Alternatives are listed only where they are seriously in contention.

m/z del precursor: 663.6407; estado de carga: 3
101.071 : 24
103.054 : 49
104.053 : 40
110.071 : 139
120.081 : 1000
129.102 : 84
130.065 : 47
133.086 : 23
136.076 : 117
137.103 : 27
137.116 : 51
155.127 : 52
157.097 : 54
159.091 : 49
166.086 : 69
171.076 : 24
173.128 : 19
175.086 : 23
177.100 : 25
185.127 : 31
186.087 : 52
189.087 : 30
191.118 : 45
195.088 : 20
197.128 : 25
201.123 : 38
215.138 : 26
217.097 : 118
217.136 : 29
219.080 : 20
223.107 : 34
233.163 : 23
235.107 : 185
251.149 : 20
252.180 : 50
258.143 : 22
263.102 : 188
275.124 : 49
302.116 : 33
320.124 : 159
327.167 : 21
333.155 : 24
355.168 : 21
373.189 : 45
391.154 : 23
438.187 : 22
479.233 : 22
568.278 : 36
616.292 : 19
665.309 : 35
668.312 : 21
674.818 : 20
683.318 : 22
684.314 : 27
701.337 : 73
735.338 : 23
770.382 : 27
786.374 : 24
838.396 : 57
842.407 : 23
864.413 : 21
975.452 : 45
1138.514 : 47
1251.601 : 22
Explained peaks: 166.09: y1 +F, 223.11: y2 +G, 701.34: y7, 838.40: y8 +H, 975.45: y9 +H, 1138.51: y10 +Y, 1251.60: y11 +L, 735.34: y13²⁺ +SM, 263.10: b2 +FD, 320.12: b3 +G, 333.16: y3-H2O, 684.31: y7-NH3, 302.12: b3-H2O, 235.11: a2, 129.10: int. GV-CO, 157.10: int. GV, 171.08: int. TS-H2O, 173.13: int. VT-CO, 186.09: int. GQ, 189.09: int. TS, 195.09: int. HG, 201.12: int. VT, 219.08: int. SM, 258.14: int. GVT, 275.12: int. HH, 438.19: int. YHH, 101.07: Q immonium, 104.05: M immonium, 110.07: H immonium, 120.08: F immonium, 136.08: Y immonium
Peptide: FDGVTSMLYHHHGVGQGF
Probability correct: 0.99
PTMs: none; Monoisotopic mass: 1987.8999 Da; Precursor error: +0.2 ppm; Cleavages seen: 10 of 17; Source protein: 1,4-alpha-glucan-branching enzyme (GBE1, Q04446); Position in protein: 356-373; Precursor neutral mass: 1987.900 Da; Residues the ladder does not order: F1-D2, V4-T5, S6-M7, H12-Q16

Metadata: The sample originates from Homo sapiens. Peptides were fragmented with HCD.